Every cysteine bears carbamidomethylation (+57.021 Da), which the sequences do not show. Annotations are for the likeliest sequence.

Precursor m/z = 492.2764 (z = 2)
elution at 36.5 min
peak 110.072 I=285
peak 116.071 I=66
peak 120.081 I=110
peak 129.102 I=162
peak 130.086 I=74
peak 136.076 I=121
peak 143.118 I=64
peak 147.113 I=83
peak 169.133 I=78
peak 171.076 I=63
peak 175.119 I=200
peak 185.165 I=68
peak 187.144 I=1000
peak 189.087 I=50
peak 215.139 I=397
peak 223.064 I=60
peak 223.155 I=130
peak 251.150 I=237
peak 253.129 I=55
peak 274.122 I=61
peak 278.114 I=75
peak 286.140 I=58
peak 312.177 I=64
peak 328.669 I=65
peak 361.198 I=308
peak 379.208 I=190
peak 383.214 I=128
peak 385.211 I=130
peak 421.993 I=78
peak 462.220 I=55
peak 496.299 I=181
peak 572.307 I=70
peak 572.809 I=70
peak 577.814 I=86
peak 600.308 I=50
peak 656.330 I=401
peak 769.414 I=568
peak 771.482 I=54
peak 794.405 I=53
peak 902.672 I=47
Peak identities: {"175.119": "y1", "312.177": "y2", "383.214": "y3", "496.299": "y4", "656.330": "y5", "328.669": "y5^2", "769.414": "y6", "385.211": "y6^2", "215.139": "b2", "187.144": "a2", "274.122": "internal LC", "110.072": "immonium H"}
First choice: TILCIAHR [0.99]
Modified residues: only the fixed ones; Elemental formula: C42H74N14O11S; Calculated monoisotopic mass: 982.5382 Da; Mass error: +0.0 ppm; Intensity explained: 57%; Backbone bonds with an ion: 6 of 7; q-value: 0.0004; From protein: Abc transporter (A0A0F7SHN7); Location: 1452-1459; Taxon: Phaffia rhodozyma; Stretches of unproven order: T1-I2

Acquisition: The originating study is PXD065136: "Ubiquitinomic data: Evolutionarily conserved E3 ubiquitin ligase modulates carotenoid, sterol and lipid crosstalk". Organism: Phaffia rhodozyma. Digestion was done with trypsin. How were the spectra acquired? On Q Exactive HF-X, using HCD.